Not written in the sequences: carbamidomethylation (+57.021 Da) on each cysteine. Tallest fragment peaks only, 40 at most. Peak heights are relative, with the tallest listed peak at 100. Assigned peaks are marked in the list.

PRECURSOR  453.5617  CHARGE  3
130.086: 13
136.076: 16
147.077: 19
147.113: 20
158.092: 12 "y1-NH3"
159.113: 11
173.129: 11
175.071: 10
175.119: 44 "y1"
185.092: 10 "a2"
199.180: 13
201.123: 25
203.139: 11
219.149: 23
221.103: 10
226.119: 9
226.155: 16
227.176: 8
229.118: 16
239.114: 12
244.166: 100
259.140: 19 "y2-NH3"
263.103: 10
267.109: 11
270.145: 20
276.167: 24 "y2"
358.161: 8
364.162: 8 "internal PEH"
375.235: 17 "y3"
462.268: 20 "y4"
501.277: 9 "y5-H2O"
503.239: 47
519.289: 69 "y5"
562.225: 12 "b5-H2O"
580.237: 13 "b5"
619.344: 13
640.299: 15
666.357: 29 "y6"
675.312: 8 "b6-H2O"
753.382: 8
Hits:
* DPEHTLFGSVTR (99%)
Calculated monoisotopic mass: 1357.6626 Da; Error: +0.5 ppm; Matched intensity: 38%; Cleavages seen: 7 of 11; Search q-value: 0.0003; Organism: Equus caballus; Precursor neutral mass: 1357.663 Da; Residues whose order the peaks leave open: D1-T5

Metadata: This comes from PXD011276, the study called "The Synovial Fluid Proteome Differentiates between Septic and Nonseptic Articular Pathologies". Derived from Equus caballus. Synovial fluid treated with hyaluronidase, low-abundance proteins enriched with ProteoMiner beads, on-bead trypsin digestion with RapiGest; nano-LC C18 2 h gradient, Q Exactive HF positive DDA top12 HCD; Progenesis QI label-free quantification. Conditions of this sample: material: synovial fluid; health: osteoarthritis; extract: ProteoMiner low-abundance protein enrichment, on-bead tryptic digest. Peptides were produced with trypsin as the protease.